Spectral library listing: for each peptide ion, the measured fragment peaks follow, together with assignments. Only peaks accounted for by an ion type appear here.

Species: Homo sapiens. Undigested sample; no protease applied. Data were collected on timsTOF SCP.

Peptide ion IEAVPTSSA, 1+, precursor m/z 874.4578
286.141 ... 11 internal PTS
314.174 ... 52 b3
373.174 ... 29 internal PTSS
385.248 ... 43 a4
413.242 ... 103 b4
462.221 ... 999 y5
561.292 ... 60 y6
593.326 ... 17 b6-H2O
611.339 ... 33 b6
632.326 ... 65 y7
680.358 ... 34 b7-H2O
698.373 ... 36 b7
757.410 ... 13 a8
785.404 ... 47 b8
856.441 ... 47 parent-H2O
857.459 ... 14 parent-H2O isotope
Confidence in the match: 99%